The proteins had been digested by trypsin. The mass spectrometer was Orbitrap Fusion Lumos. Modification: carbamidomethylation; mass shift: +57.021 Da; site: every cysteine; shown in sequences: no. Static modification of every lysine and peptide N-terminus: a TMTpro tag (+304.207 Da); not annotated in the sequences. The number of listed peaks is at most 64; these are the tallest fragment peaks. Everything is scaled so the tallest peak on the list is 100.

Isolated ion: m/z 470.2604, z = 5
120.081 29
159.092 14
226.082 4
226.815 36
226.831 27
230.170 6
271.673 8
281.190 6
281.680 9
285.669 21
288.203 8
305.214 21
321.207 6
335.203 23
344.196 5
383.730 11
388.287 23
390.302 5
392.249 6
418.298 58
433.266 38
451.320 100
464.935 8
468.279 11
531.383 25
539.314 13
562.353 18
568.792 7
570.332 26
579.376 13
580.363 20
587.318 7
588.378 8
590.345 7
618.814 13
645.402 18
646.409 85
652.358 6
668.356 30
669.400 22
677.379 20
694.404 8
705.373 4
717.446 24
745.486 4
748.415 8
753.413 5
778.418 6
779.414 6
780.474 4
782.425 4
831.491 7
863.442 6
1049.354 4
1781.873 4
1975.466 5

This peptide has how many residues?
Its length is 15 residues.

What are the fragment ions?
451.320 y1 +K; 588.378 y2 +H; 645.402 y3 +G; 618.814 y8²⁺; 570.332 b2 +QH; 285.669 b2²⁺; 669.400 b3 +V; 335.203 b3²⁺; 383.730 b4²⁺ +P; 344.196 PVF internal; 120.081 F immonium; 305.214 whole tag

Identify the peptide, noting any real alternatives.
{"QHVPVFVTDEM(+15.99)VGHK": 0.99}

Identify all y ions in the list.
y1, y2, y3 and y8.

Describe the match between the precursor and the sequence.
The m/z should be 470.2603 in theory, so the error is +0.2 ppm.

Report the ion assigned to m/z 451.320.
The peak at m/z 451.320 comes from y1, that is, the last residue (K), charge 1+.

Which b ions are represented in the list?
b2, b3 and b4.